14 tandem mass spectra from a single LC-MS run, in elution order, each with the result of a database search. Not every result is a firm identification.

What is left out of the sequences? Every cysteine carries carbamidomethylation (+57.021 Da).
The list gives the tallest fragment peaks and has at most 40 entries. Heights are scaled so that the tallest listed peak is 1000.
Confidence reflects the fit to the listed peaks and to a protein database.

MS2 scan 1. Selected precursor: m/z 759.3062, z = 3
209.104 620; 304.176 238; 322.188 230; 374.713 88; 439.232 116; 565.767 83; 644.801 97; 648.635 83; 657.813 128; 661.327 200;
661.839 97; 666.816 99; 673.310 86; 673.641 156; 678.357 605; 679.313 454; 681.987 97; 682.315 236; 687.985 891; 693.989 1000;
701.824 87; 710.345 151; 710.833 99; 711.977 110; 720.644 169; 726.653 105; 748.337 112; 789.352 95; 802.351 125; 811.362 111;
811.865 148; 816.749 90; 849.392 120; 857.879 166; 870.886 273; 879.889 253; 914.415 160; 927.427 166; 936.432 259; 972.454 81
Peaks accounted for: 374.713 = y5++ | 439.232 = y6++ +E | 209.104 = b2+ +HA | 322.188 = b3+ +I | 748.337 = b7+ | 849.392 = b8+ +T | 304.176 = b3-H2O+ | 726.653 = p-H3PO4+++
Candidate peptides:
1) HAIHSSDTTS[Phospho]S[Phospho]DEER[Label:13C(6)]FER[Label:13C(6)], outside chance, 20%
2) HAIHSSDTT[Phospho]SS[Phospho]DEER[Label:13C(6)]FER[Label:13C(6)], outside chance, 10%
3) HAIHSSDTT[Phospho]S[Phospho]SDEER[Label:13C(6)]FER[Label:13C(6)], outside chance, 10%
Too few site-determining ions to place the modification firmly.

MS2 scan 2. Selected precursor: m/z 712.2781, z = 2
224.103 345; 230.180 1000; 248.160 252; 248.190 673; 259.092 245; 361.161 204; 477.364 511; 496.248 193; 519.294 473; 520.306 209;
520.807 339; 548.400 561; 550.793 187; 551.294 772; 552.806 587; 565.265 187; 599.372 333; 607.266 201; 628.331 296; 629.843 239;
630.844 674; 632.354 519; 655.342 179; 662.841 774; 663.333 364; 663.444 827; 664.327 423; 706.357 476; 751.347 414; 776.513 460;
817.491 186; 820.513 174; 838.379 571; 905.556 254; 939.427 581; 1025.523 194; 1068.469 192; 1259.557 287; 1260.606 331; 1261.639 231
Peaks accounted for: 496.248 = y4+ | 565.265 = y5-H3PO4+ | 751.347 = y6-H3PO4+ | 838.379 = y7-H3PO4+ | 939.427 = y8-H3PO4+ | 1068.469 = y9-H3PO4+
Candidate peptides:
1) GAEETSWS[Phospho]GEER[Label:13C(6)], probable, 90%
Modified residues: phosphorylation on S8 and a heavy SILAC label on R12
Molecular formula: C48[13C]6H81N16O27P
Mass error: +1.4 ppm
Matched intensity: 13%

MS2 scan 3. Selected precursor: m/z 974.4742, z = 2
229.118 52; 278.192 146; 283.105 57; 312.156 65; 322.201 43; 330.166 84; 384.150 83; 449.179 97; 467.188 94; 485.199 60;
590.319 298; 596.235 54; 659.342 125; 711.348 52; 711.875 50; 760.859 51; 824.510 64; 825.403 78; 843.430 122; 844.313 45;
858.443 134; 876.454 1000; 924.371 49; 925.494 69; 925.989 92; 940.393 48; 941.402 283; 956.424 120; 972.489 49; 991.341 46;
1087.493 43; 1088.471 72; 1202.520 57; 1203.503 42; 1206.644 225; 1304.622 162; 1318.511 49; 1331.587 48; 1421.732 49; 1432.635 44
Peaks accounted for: 824.510 = y7+ | 1304.622 = y11+ | 229.118 = b2+ +VE | 330.166 = b3+ +T | 1206.644 = y11-H3PO4+ | 1421.732 = y13-H3PO4+ | 312.156 = b3-H2O+ | 1203.503 = b11-H2O+ | 925.494 = p-H3PO4++ | 925.989 = p-H3PO4++ iso1
Candidate peptides:
1) VETVSQPSES[Phospho]PK[Label:2H(4)]DTIDK[Label:2H(4)], favoured, 70%
2) VETVSQPS[Phospho]ESPK[Label:2H(4)]DTIDK[Label:2H(4)], outside chance, 15%
Too few site-determining ions to place the modification firmly.

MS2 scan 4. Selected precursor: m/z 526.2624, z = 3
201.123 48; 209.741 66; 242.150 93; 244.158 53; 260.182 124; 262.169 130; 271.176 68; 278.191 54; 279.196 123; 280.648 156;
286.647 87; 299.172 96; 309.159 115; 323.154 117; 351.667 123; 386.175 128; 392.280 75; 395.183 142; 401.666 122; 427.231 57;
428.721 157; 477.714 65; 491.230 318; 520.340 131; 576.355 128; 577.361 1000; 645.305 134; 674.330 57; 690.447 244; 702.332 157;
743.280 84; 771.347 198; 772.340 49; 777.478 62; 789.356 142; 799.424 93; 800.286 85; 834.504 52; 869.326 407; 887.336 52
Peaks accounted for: 279.196 = y2+ +QK[Label:2H(4)] | 392.280 = y3+ +L | 520.340 = y5+ +GA | 577.361 = y6+ +G | 690.447 = y7+ +L | 777.478 = y8+ +S | 834.504 = y9+ +G | 743.280 = b7+ | 887.336 = b9+ +GS | 262.169 = y2-NH3+ | 491.230 = b5-H3PO4+ | 645.305 = b7-H3PO4+ | 323.154 = b7-H3PO4++ | 702.332 = b8-H3PO4+ | 351.667 = b8-H3PO4++ | 789.356 = b9-H3PO4+ | 869.326 = b9-H2O+ | 395.183 = b9-H3PO4++ | 201.123 = int(SL) | 242.150 = int(LQ) | 299.172 = int(LGGA)
Candidate peptides:
1) DSR[Label:13C(6)]GS[Phospho]PGGSLGGALQK[Label:2H(4)], probable, 85%
2) DS[Phospho]R[Label:13C(6)]GSPGGSLGGALQK[Label:2H(4)], outside chance, 10%
Too few site-determining ions to place the modification firmly.
Modified residues: a heavy SILAC label on R3, phosphorylation on S5 and a SILAC label on K16
Molecular formula: C54[13C]6H100[2H]4N21O26P
Mass error: +0.1 ppm
Matched intensity: 67%

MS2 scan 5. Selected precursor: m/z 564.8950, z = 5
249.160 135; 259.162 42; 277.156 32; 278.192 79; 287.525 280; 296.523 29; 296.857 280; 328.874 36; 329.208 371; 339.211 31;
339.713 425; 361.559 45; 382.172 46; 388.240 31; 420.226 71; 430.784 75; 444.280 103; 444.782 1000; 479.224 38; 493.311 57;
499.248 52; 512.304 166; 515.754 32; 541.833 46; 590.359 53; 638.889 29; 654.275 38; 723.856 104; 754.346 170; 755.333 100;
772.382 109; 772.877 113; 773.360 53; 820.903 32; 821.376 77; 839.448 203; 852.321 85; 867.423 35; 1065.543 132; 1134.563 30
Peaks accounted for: 278.192 = y2+ +PR[Label:13C(6)] | 512.304 = y4+ +PH | 839.448 = y7+ +PTE | 420.226 = y7++ | 1065.543 = y9+ +PE | 821.376 = y14++ | 339.713 = b6++ | 388.240 = b7++ +P | 259.162 = b7+++ | 444.782 = b8++ +L | 296.857 = b8+++ | 493.311 = b9++ +P | 329.208 = b9+++ | 541.833 = b10++ +P | 361.559 = b10+++ | 590.359 = b11++ +P | 638.889 = b12++ +P | 1134.563 = y10-H3PO4+ | 723.856 = y13-H3PO4++ | 772.382 = y14-H3PO4++ | 820.903 = y15-H3PO4++ | 772.877 = y14-H3PO4++ iso1
Candidate peptides:
1) R[Label:13C(6)]R[Label:13C(6)]PGAQPLPPPPPSQS[Phospho]PEPTEPHPR[Label:13C(6)], probable, 85%
2) R[Label:13C(6)]R[Label:13C(6)]PGAQPLPPPPPS[Phospho]QSPEPTEPHPR[Label:13C(6)], outside chance, 10%
Too few site-determining ions to place the modification firmly.
Modified residues: a heavy SILAC label on R1, a heavy SILAC label on R2, phosphorylation on S16 and a heavy SILAC label on R25
Molecular formula: C102[13C]18H189N38O38P
Mass error: +0.7 ppm
Matched intensity: 72%

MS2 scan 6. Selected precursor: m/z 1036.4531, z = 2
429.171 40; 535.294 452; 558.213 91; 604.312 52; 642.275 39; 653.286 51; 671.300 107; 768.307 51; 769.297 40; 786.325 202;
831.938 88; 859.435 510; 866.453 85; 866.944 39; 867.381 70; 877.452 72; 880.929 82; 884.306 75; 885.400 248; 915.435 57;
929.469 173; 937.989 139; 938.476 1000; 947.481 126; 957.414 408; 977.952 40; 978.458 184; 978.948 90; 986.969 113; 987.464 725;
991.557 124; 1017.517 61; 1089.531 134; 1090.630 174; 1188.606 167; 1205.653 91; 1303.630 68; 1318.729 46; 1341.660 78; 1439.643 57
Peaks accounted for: 535.294 = y4+ | 957.414 = y8+ | 1089.531 = y9+ +K[Label:2H(4)] | 1188.606 = y10+ +V | 1303.630 = y11+ +D | 880.929 = y15++ | 884.306 = b8+ | 604.312 = y5-H3PO4+ | 859.435 = y8-H3PO4+ | 991.557 = y9-H3PO4+ | 1090.630 = y10-H3PO4+ | 1205.653 = y11-H3PO4+ | 1318.729 = y12-H3PO4+ | 831.938 = y15-H3PO4++ | 915.435 = y16-H3PO4++ | 429.171 = b5-H3PO4+ | 558.213 = b6-H3PO4+ | 671.300 = b7-H3PO4+ | 786.325 = b8-H3PO4+ | 885.400 = b9-H3PO4+ | 1017.517 = b10-H3PO4+ | 1439.643 = b14-H3PO4+ | 987.464 = p-H3PO4++
Candidate peptides:
1) SGS[Phospho]SQELDVK[Label:2H(4)]PSAS[Phospho]PQER[Label:13C(6)], favoured, 80%
2) S[Phospho]GSSQELDVK[Label:2H(4)]PSAS[Phospho]PQER[Label:13C(6)], outside chance, 15%
Too few site-determining ions to place the modification firmly.

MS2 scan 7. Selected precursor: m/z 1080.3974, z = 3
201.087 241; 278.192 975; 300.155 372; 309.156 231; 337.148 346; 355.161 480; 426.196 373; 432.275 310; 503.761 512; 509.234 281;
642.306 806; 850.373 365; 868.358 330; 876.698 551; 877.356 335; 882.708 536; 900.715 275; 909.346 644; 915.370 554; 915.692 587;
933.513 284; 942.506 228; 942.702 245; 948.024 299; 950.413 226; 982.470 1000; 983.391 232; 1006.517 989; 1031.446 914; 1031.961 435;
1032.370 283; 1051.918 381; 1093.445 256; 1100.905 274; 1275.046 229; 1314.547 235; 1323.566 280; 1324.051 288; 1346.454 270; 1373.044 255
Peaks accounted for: nothing assigned
Candidate peptides: not identified

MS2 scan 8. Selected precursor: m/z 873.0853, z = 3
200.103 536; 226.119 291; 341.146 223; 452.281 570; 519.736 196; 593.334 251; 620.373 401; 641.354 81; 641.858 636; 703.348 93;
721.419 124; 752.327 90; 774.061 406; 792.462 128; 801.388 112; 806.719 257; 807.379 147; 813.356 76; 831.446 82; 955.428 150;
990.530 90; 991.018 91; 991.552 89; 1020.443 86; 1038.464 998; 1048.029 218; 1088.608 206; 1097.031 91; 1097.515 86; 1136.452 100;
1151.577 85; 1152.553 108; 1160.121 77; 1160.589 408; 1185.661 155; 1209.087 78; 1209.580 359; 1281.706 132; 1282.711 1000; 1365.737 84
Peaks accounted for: 452.281 = y4+ | 620.373 = y6+ +PA | 721.419 = y7+ +T | 792.462 = y8+ +A | 991.552 = y10+ +AQ | 1088.608 = y11+ +P | 1185.661 = y12+ +P | 593.334 = y12++ | 1282.711 = y13+ +P | 641.858 = y13++ | 1097.031 = y21++ | 1209.580 = y23++ +PQ | 806.719 = y23+++ | 200.103 = b2+ +AQ | 1365.737 = y14-H2O+ | 990.530 = y20-H3PO4++ | 1048.029 = y21-H3PO4++ | 1152.553 = y22-NH3++ | 1160.589 = y23-H3PO4++ | 226.119 = int(QP) | 341.146 = int(PQD)
Candidate peptides:
1) AQPQDS[Phospho]ATFAHTPPPAQATPAPGFK[Label:2H(4)], uncertain, 45%
2) AQPQDSAT[Phospho]FAHTPPPAQATPAPGFK[Label:2H(4)], outside chance, 25%
3) AQPQDSATFAHT[Phospho]PPPAQATPAPGFK[Label:2H(4)], outside chance, 20%
Too few site-determining ions to place the modification firmly.

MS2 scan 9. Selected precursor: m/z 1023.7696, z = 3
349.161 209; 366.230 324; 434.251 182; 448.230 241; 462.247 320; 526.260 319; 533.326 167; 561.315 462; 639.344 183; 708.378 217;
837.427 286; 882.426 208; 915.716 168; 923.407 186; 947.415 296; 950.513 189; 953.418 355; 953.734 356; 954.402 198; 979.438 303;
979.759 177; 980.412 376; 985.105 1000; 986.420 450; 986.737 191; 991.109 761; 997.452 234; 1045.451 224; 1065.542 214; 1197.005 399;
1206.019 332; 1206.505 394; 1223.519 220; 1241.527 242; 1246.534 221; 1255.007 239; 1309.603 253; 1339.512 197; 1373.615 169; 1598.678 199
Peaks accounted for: 366.230 = y3+ +SQK[Label:2H(4)] | 526.260 = y4+ +C | 639.344 = y5+ +L | 980.412 = y8+ +SSS[Phospho] | 1339.512 = y11+ +DED | 1255.007 = y20++ | 915.716 = y22+++ +HV | 462.247 = b4+ | 561.315 = b5+ +V | 708.378 = b6+ +F | 837.427 = b7+ +E | 950.513 = b8+ +I | 1065.542 = b9+ +D | 1309.603 = b11+ +ED | 1598.678 = b13+ +CE | 923.407 = b15++ +K[Label:2H(4)]D | 1045.451 = b17++ +ED | 882.426 = y8-H3PO4+ | 997.452 = y9-H3PO4+ | 1241.527 = y11-H3PO4+ | 1206.019 = y20-H3PO4++ | 979.438 = b16-NH3++ | 434.251 = a4+ | 991.109 = p-H3PO4+++ | 349.161 = int(PNH) | 448.230 = int(PNHV)
Candidate peptides:
1) IPNHVFEIDEDCEK[Label:2H(4)]DEDSSS[Phospho]LCSQK[Label:2H(4)], uncertain, 60%
2) IPNHVFEIDEDCEK[Label:2H(4)]DEDSS[Phospho]SLCSQK[Label:2H(4)], outside chance, 25%
3) IPNHVFEIDEDCEK[Label:2H(4)]DEDS[Phospho]SSLCSQK[Label:2H(4)], outside chance, 15%
Too few site-determining ions to place the modification firmly.

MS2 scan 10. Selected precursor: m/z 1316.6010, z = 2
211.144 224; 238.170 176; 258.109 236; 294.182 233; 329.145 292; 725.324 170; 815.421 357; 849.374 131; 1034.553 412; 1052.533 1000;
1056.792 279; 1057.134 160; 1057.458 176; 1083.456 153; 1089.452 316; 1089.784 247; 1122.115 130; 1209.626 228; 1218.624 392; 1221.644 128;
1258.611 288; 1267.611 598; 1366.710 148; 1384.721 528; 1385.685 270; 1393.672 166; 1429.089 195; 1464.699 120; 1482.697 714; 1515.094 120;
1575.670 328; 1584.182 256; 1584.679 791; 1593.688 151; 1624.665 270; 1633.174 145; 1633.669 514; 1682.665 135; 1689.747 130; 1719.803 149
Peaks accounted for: 1034.553 = y9+ | 1482.697 = y13+ | 815.421 = b8+ | 1384.721 = y13-H3PO4+ | 1464.699 = y13-H2O+ | 1719.803 = y16-H3PO4+ | 1052.533 = b11-H3PO4+ | 1267.611 = p-H3PO4++ | 329.145 = int(AEQ)
Candidate peptides:
1) K[Label:2H(4)]APAGQEEPGT[Phospho]PPSS[Phospho]PLSAEQLDR[Label:13C(6)], uncertain, 55%
2) K[Label:2H(4)]APAGQEEPGT[Phospho]PPS[Phospho]SPLSAEQLDR[Label:13C(6)], outside chance, 5%
Too few site-determining ions to place the modification firmly.

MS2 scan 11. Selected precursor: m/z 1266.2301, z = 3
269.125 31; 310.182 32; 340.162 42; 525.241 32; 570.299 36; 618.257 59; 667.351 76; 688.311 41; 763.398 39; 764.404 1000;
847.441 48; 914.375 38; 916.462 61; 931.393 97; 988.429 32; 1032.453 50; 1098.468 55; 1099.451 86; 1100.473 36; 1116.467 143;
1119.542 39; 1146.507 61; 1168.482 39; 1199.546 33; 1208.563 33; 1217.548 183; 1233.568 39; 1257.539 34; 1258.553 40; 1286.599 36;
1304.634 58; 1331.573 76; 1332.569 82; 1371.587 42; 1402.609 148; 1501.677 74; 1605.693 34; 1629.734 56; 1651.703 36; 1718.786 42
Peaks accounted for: 310.182 = y2+ +ER[Label:13C(6)] | 570.299 = y4+ +PY | 667.351 = y5+ +P | 764.404 = y6+ +P | 1032.453 = y8+ +ST[Phospho] | 1331.573 = y11+ +NAN | 1402.609 = y12+ +A | 1501.677 = y13+ +V | 1629.734 = y15+ +GA | 340.162 = b4+ | 525.241 = b6+ +NA | 688.311 = b7+ +Y | 931.393 = b10+ +DGA | 1116.467 = b12+ +GQ | 1371.587 = b15+ +PSA | 1605.693 = b17+ +AY | 1718.786 = b18+ +L | 847.441 = y7-H3PO4+ | 1119.542 = y10-H3PO4+ | 1304.634 = y12-H3PO4+ | 914.375 = b10-NH3+ | 1098.468 = b12-H2O+ | 1099.451 = b12-NH3+ | 1233.568 = p-H3PO4+++ | 269.125 = int(PGN) | 1332.569 = y11+ iso1
Candidate peptides:
1) GQPGNAYDGAGQPSAAYLSM[Oxidation]SQGAVANANST[Phospho]PPPYER[Label:13C(6)], probable, 90%
2) GQPGNAYDGAGQPSAAYLSM[Oxidation]SQGAVANANS[Phospho]TPPPYER[Label:13C(6)], outside chance, 5%
Too few site-determining ions to place the modification firmly.
Modified residues: oxidation on M20, phosphorylation on T31 and a heavy SILAC label on R37
Molecular formula: C151[13C]6H237N46O60PS
Mass error: +3.1 ppm
Matched intensity: 78%

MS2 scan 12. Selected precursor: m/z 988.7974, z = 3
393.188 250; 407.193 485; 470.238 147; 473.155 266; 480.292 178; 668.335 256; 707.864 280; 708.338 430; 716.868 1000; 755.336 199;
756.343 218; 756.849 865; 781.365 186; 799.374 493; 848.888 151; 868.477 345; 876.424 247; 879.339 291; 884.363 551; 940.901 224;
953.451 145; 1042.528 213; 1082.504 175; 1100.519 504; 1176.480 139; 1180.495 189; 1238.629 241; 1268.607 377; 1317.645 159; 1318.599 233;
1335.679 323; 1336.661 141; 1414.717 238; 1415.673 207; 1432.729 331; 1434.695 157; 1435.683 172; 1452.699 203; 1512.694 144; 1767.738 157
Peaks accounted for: 868.477 = y8+ | 1318.599 = y12+ | 1512.694 = y14+ +PP | 756.849 = y14++ | 848.888 = y16++ +PS | 393.188 = b4+ | 799.374 = b8+ | 953.451 = b10+ +PG | 1100.519 = b11+ +F | 1268.607 = b13+ +PA | 1452.699 = b15+ +PS | 1414.717 = y14-H3PO4+ | 707.864 = y14-H3PO4++ | 781.365 = b8-H2O+ | 1082.504 = b11-H2O+ | 1434.695 = b15-H2O+ | 407.193 = int(PPPD) | 470.238 = int(PGFPA)
Candidate peptides:
1) HSPAPPPDPGFPAPSPPPADS[Phospho]PSEGFSLK[Label:2H(4)], favoured, 65%
2) HSPAPPPDPGFPAPS[Phospho]PPPADSPSEGFSLK[Label:2H(4)], outside chance, 20%
Too few site-determining ions to place the modification firmly.

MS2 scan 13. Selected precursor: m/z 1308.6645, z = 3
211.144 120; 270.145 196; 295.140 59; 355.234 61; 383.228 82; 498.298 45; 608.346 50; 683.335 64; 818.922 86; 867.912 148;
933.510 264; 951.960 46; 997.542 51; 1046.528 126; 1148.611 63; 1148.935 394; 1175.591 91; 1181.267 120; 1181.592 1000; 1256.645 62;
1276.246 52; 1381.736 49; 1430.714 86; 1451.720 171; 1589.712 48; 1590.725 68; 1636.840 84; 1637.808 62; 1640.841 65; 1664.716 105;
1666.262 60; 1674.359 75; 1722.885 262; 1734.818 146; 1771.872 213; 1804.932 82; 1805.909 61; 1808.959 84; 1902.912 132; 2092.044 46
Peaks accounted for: 608.346 = y5+ | 933.510 = y8+ +PEV | 1734.818 = y15+ | 867.912 = y15++ | 1902.912 = y17+ +PA | 951.960 = y17++ | 2092.044 = y19+ +GK[Label:2H(4)] | 1046.528 = y19++ | 1674.359 = y31++ | 1722.885 = y32++ +P | 270.145 = b3+ +TAP | 383.228 = b4+ +L | 1636.840 = y15-H3PO4+ | 818.922 = y15-H3PO4++ | 1804.932 = y17-H3PO4+ | 997.542 = y19-H3PO4++ | 355.234 = a4+
Candidate peptides:
1) TAPLPPASQTTPLQMALNGK[Label:2H(4)]PAPPPQSQS[Phospho]PEVEQLGR[Label:13C(6)], uncertain, 50%
2) TAPLPPASQTTPLQMALNGK[Label:2H(4)]PAPPPQS[Phospho]QSPEVEQLGR[Label:13C(6)], outside chance, 35%
Too few site-determining ions to place the modification firmly.

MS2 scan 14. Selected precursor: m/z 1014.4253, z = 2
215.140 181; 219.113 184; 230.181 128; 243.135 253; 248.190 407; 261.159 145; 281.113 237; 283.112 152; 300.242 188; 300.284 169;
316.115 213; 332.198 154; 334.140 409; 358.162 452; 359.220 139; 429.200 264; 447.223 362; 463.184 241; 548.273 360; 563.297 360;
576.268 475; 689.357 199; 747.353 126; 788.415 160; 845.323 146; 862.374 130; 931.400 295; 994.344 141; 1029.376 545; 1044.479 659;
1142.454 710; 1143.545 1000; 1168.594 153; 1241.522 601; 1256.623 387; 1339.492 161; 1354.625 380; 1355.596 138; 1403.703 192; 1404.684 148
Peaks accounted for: 248.190 = y2+ +PK[Label:2H(4)] | 563.297 = y5+ +GEE | 845.323 = y7+ +S[Phospho]D | 1339.492 = y11+ | 243.135 = b2+ +LE | 358.162 = b3+ +D | 429.200 = b4+ +A | 576.268 = b5+ +F | 689.357 = b6+ +I | 788.415 = b7+ +V | 230.181 = y2-H2O+ | 359.220 = y3-H2O+ | 747.353 = y7-H3PO4+ | 862.374 = y8-H3PO4+ | 1029.376 = y9-H3PO4+ | 1142.454 = y10-H3PO4+ | 1241.522 = y11-H3PO4+ | 1354.625 = y12-H3PO4+ | 215.140 = a2+ | 548.273 = a5+ | 219.113 = int(AF) | 261.159 = int(FI) | 316.115 = int(EDA) | 332.198 = int(AFI) | 334.140 = int(DAF) | 447.223 = int(DAFI) | 463.184 = int(EDAF)
Candidate peptides:
1) LEDAFIVIS[Phospho]DS[Phospho]DGEEPK[Label:2H(4)], secure, 99%
Modified residues: phosphorylation on S9, phosphorylation on S11 and a SILAC label on K17
Molecular formula: C81H124[2H]4N18O38P2
Mass error: -0.1 ppm
Matched intensity: 67%

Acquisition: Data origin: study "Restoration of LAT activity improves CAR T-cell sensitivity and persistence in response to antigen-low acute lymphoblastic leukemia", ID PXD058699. The sample derives from Homo sapiens. SDS/TCEP lysis, SP3 digestion with Lys-C/trypsin, TiO2 then Fe-NTA phosphopeptide enrichment, high-pH C18 fractionation into 12 concatenated fractions; SILAC (light/medium/heavy) analysed on Q Exactive HF-X. Experimental condition: strain: Jurkat (CD22BBz CAR clone) co-incubated with NALM6; material: cells; time: 15 min co-incubation; extract: phosphopeptides (TiO2 and Fe-NTA enrichment); fraction: high pH fraction 5. The proteins underwent trypsin digestion. Setup: Q Exactive HF-X, HCD.